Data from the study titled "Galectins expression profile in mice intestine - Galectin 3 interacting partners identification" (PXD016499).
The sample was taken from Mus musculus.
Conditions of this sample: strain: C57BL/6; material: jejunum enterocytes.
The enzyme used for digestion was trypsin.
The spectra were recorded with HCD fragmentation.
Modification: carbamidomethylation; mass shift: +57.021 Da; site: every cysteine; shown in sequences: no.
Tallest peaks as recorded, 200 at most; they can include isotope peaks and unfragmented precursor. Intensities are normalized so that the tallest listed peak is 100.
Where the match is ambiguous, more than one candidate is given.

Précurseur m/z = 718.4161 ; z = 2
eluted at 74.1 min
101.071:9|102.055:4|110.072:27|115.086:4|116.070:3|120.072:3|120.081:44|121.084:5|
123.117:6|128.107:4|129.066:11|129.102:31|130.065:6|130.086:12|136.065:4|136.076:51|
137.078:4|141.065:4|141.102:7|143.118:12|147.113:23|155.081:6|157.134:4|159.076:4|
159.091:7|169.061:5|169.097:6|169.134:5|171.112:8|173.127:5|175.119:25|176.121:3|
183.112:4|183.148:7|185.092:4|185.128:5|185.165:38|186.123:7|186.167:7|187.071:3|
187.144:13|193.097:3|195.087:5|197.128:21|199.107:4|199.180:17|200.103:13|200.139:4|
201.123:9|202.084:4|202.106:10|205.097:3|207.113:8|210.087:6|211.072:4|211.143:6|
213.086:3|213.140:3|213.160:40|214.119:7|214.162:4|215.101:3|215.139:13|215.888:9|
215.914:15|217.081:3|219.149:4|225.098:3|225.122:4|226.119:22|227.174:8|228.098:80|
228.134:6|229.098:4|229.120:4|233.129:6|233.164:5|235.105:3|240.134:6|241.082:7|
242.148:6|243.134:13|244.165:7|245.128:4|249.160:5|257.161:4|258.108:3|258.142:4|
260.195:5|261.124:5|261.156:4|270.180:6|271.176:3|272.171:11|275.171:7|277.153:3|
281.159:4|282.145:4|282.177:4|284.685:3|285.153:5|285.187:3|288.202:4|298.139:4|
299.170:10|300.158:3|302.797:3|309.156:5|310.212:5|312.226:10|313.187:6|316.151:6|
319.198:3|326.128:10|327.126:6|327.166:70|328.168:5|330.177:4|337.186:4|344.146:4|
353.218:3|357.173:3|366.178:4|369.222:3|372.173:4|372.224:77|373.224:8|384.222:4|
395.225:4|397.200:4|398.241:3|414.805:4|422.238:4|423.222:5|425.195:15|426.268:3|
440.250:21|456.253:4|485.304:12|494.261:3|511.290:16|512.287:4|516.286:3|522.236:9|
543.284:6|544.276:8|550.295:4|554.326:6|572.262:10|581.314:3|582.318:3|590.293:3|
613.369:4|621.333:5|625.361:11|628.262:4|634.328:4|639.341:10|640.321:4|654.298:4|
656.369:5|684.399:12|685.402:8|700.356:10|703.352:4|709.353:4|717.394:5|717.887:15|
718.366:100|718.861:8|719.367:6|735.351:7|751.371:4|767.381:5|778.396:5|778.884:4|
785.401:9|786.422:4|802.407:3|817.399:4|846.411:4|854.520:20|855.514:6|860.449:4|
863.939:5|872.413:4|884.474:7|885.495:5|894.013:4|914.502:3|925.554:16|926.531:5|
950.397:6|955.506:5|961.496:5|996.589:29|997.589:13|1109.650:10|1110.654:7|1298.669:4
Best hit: (+42.01)-ANVIAAGLAQIPQK 85%
Modified residues: acetylation on the N-terminus; Molecular formula: C64H110N18O19; Theoretical neutral mass: 1434.8195 Da; Precursor error: -1.3 ppm; Share of listed intensity explained: 33%; Cleavages seen: 12 of 13; Taxon: Mus musculus; Precursor neutral mass: 1434.818 Da; Order taken from the database: A1-N2
Ion assignments: 147.113 y(1) +K, 275.171 y(2) +Q, 372.224 y(3) +P, 485.304 y(4) +I, 613.369 y(5) +Q, 684.399 y(6) +A, 854.520 y(8) +GL, 925.554 y(9) +A, 996.589 y(10) +A, 1109.650 y(11) +I, 228.098 b(2) +(+42.01)-AN, 327.166 b(3) +V, 440.250 b(4) +I, 511.290 b(5) +A, 639.341 b(7) +AG, 129.102 y(1)-H2O, 130.086 y(1)-NH3, 257.161 y(2)-H2O, 258.142 y(2)-NH3, 210.087 b(2)-H2O, 211.072 b(2)-NH3, 309.156 b(3)-H2O, 422.238 b(4)-H2O, 423.222 b(4)-NH3, 494.261 b(5)-NH3, 621.333 b(7)-H2O, 200.103 a(2), 299.170 a(3), 242.148 internal AGL, 313.187 internal LAQ, 398.241 internal NVIA, 426.268 internal LAQI, 101.071 imm. Q, 229.098 b(2) isotope, 328.168 b(3) isotope, 373.224 y(3) isotope, 685.402 y(6) isotope, 997.589 y(10) isotope, 1110.654 y(11) isotope